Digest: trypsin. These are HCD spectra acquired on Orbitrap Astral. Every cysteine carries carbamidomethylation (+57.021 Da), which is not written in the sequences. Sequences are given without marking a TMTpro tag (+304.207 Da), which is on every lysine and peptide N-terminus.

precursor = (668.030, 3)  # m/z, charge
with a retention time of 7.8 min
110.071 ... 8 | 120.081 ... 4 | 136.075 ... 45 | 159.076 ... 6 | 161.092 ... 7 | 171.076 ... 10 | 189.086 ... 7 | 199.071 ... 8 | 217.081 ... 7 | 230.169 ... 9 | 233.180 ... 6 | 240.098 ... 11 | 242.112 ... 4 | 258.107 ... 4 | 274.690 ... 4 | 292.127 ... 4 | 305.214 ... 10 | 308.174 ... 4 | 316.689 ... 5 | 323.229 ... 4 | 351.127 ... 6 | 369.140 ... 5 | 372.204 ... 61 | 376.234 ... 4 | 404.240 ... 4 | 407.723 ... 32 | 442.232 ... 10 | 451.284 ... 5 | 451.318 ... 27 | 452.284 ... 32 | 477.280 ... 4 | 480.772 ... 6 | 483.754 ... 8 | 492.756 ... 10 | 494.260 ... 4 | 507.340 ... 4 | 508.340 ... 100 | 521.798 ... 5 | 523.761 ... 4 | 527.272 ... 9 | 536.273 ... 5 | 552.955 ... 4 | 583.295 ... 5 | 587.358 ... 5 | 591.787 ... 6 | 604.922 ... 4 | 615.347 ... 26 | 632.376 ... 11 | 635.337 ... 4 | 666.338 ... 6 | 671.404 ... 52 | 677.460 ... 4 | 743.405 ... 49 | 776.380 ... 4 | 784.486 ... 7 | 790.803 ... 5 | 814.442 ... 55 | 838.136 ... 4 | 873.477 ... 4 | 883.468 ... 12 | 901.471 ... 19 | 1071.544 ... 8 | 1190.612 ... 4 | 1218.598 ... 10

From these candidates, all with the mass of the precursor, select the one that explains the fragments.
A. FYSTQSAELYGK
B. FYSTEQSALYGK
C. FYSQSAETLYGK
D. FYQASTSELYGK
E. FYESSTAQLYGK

(D)
Count of matched b and y ions: 7 for A, 7 for B, 7 for C, 10 for D and 7 for E.

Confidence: almost certain
Fragment ions: 451.32 [y1], 508.34 [y2], 671.40 [y3], 784.49 [y4], 452.28 [b1], 615.35 [b2], 743.41 [b3], 814.44 [b4], 901.47 [b5], 1218.60 [b8], 883.47 [b5-H2O], 1071.54 [b7-H2O], 587.36 [a2], 873.48 [a5], 159.08 [int. AS], 161.09 [int. ST-CO], 171.08 [int. ST-H2O], 189.09 [int. ST], 199.07 [int. SE-H2O], 217.08 [int. SE], 292.13 [int. YQ], 120.08 [imm(F)], 136.08 [imm(Y)], 305.21 [whole tag]